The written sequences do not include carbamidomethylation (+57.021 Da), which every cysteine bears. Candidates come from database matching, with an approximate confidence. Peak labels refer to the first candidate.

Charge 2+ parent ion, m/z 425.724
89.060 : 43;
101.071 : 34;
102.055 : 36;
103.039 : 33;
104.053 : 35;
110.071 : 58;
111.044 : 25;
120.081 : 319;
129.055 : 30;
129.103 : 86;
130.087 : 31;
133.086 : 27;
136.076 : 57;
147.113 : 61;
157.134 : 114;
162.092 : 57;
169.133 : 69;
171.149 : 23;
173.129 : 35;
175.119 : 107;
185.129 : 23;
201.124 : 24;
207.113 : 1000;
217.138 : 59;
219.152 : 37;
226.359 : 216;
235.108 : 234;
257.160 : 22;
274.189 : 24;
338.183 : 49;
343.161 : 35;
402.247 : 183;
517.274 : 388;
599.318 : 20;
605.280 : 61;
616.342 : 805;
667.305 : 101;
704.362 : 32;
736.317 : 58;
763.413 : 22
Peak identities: y1 +R (175.119); y2 +V (274.189); y3 +Q (402.247); y4 +D (517.274); y5 +V (616.342); y6 +F (763.413); b2 +SF (235.108); y2-NH3 (257.160); y5-NH3 (599.318); a2 (207.113); VDQ internal (343.161); imm. Q (101.071); imm. F (120.081)
Proposed sequence: SFVDQVR
Confidence: firm, 99%
Other possibilities: none found
Molecular formula: C37H59N11O12 | Theoretical neutral mass: 849.4345 Da | Intensity explained: 68% | Bonds covered: 6 of 6 | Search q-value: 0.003 | Taxon: Homo sapiens | Measured neutral mass: 849.433 Da | Termini: one end was not made by the enzyme | Residues whose order the peaks leave open: none

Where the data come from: Sample species: Homo sapiens. Protein cleavage by trypsin. Instrument: Orbitrap Exploris 480, HCD.